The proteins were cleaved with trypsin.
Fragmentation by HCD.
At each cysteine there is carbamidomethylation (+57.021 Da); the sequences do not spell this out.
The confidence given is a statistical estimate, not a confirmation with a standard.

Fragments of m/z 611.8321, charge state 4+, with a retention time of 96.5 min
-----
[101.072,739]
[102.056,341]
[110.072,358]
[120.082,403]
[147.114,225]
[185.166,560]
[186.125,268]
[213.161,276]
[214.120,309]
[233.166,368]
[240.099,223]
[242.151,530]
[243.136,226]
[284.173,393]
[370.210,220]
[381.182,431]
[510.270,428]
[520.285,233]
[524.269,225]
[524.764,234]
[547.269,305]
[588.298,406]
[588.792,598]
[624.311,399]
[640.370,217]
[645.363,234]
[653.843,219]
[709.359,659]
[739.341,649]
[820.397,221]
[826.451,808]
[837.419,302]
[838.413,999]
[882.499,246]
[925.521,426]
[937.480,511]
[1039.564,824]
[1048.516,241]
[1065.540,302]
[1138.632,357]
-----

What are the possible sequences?
IFIHSLDVNVIQQVVDNPQ(deam)HK
Confidence: 0.95
Next best: none

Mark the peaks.
101.072 Q immonium; 110.072 H immonium; 120.082 F immonium; 147.114 y1; 185.166 internal-VI-CO; 186.125 internal-VN-CO; 213.161 internal-VI; 214.120 internal-VN; 233.166 a2; 242.151 internal-IQ; 284.173 y2; 370.210 internal-IQQ; 510.270 y4; 520.285 b9^2; 524.269 y9-H2O^2; 524.764 y9-NH3^2; 588.298 y10-H2O^2; 588.792 y10-NH3^2; 624.311 y5; 653.843 y11^2; 739.341 y6; 820.397 y7-H2O; 826.451 b7; 838.413 y7; 925.521 b8; 937.480 y8; 1039.564 b9; 1048.516 y9-NH3; 1065.540 y9; 1138.632 b10

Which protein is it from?
BPI fold-containing family A member 2 (BPIFA2, Q96DR5), residues 222 to 242.

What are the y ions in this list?
y1, y2, y4, y5, y6, y7, y8, y9 and y11.